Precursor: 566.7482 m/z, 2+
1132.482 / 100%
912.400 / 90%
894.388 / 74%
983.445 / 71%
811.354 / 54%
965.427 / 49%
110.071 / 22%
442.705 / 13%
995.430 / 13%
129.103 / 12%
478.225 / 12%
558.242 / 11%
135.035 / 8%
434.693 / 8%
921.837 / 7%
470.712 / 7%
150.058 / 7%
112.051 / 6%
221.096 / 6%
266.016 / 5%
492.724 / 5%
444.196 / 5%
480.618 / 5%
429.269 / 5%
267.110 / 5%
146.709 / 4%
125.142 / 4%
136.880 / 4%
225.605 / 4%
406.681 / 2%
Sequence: HEREMQTAM - confident, 99%
Formula: C44H73N15O16S2; Intensity explained: 79%; Bond coverage: 5 of 8; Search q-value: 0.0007; Order not fixed by the main ion series: R3-Q6
Fragment matches: 110.071 -> H immonium | 150.058 -> y1 | 221.096 -> y2 | 267.110 -> b2 | 811.354 -> b6 | 894.388 -> b7-H2O | 912.400 -> b7 | 965.427 -> b8-H2O | 983.445 -> b8 | 995.430 -> y8 | 1132.482 -> p

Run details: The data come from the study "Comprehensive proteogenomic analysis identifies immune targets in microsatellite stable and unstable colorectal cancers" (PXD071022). The sample was sourced from Homo sapiens. The samples were not digested with a protease. MS used: Orbitrap Ascend.